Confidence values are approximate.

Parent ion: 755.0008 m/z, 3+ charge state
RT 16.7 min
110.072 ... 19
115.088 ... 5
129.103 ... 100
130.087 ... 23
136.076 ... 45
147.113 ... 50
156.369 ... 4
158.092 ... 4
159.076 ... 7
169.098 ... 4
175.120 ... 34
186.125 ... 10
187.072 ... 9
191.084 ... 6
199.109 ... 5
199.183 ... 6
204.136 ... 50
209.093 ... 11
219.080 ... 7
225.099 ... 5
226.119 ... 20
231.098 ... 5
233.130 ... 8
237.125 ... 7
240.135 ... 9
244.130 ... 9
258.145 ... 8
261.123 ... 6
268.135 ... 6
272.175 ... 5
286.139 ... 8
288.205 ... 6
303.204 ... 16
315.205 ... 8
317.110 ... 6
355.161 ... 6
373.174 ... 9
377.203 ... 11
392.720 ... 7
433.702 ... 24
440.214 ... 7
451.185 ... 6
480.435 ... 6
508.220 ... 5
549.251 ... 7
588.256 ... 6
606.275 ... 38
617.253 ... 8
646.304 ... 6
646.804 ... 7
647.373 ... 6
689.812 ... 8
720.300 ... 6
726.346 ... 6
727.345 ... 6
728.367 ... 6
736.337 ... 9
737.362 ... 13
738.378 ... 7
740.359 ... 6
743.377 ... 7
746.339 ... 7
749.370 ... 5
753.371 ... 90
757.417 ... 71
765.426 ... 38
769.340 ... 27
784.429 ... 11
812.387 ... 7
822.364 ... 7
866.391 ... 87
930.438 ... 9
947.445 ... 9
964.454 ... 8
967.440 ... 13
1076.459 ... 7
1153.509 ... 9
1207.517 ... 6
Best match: DKEEDKTTYGETPYGGDTEK (prob. 0.99)
Chemical formula: C95H143N23O41 | Calculated mass: 2261.9812 Da | Precursor mass error: -0.3 ppm | Intensity explained: 44% | Backbone bonds with an ion: 12 of 19 | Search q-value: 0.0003 | Neutral mass: 2261.981 Da
Assignments: {"y1-H2O": 129.103, "y1-NH3": 130.087, "imm Y": 136.076, "y1": 147.113, "b2-H2O": 226.119, "b2": 244.130, "y2-H2O": 258.145, "b3-H2O": 355.161, "b3": 373.174, "y3": 377.203, "y8++": 433.702, "int(TYGE)": 451.185, "y5": 549.251, "y6-H2O": 588.256, "y6": 606.275, "b5": 617.253, "y7": 769.340, "y8": 866.391, "b8": 947.445, "y9": 967.440, "y11": 1153.509}

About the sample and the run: Digested with trypsin. The spectra were recorded with HCD fragmentation.